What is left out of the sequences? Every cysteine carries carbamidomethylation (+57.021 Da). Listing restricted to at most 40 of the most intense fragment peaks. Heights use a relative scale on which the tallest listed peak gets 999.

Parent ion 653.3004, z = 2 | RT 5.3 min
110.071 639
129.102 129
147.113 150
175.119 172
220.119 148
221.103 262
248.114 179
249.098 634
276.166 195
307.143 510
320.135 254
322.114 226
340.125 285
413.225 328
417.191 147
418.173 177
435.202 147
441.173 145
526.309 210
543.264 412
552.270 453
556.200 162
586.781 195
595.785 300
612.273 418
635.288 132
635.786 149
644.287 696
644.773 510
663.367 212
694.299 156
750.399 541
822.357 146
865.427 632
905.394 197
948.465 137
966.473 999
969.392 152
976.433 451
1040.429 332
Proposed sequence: DSHTDSHLHTR
Assignment confidence: 0.99
Also possible: none in contention
PTMs: none; Monoisotopic mass: 1304.5858 Da; Explained intensity: 49%; Cleavages seen: 10 of 10; Precursor neutral mass: 1304.586 Da; Order taken from the database: none
What each peak is: 110.07 [immonium H], 175.12 [y1], 276.17 [y2], 340.13 [b3], 413.23 [y3], 441.17 [b4], 526.31 [y4], 543.26 [y9-H2O++], 552.27 [y9++], 556.20 [b5], 586.78 [y10-H2O++], 595.79 [y10++], 663.37 [y5], 750.40 [y6], 865.43 [y7], 948.47 [y8-H2O], 966.47 [y8]

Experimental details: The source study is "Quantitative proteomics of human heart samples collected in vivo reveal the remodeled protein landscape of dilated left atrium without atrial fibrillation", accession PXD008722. Sample origin: Homo sapiens. Conditions of this sample: material: right atrium biopsy; clinical group: mitral valve regurgitation; fraction: 6. For digestion, trypsin was used. The mass spectrometer used was Q Exactive, with HCD as the fragmentation method.